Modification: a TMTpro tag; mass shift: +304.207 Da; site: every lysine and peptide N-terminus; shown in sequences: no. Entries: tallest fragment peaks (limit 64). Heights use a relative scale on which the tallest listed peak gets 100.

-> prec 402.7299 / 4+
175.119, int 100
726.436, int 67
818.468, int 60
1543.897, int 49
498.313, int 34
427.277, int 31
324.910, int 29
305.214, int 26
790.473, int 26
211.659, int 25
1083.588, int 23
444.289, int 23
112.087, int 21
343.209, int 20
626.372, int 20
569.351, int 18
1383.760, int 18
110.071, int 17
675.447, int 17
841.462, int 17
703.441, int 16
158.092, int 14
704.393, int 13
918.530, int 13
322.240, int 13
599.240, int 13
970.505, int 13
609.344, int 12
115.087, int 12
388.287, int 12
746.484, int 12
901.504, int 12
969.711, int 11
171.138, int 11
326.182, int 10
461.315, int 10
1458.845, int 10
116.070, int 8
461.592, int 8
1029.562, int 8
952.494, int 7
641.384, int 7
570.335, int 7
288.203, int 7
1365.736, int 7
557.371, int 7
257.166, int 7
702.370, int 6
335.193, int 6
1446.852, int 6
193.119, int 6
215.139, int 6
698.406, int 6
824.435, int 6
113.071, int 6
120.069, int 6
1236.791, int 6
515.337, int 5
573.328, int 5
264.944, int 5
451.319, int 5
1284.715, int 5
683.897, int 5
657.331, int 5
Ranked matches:
* RLEDM[Oxidation]QALRR | firm
PTMs: oxidation on M5; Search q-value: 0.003; Protein match: Misshapen-like kinase 1 (Mink1, Q9JM52); Position in protein: 429-438; Organism: Mus musculus; Measured neutral mass: 1606.890 Da; Residues the ladder does not order: L2-E3, A7-R9
Assignments: 175.119 = y1 | 726.436 = y6-CH4SO | 818.468 = b4 | 498.313 = y4-NH3 | 427.277 = y3-NH3 | 305.214 = tag ion | 790.473 = a4 | 1083.588 = y9-CH4SO | 112.087 = Imm-R-NH3 | 626.372 = y5-NH3 | 675.447 = a3 | 841.462 = y7-CH4SO | 703.441 = b3 | 158.092 = y1-NH3 | 970.505 = y8-CH4SO | 901.504 = b5-CH4SO | 461.315 = b1 | 1029.562 = b6-CH4SO | 557.371 = b2-NH3 | 215.139 = y5^3 | 515.337 = y4

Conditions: Sample origin: Mus musculus. Cleaved with trypsin. The measurements were made on Orbitrap Fusion Lumos.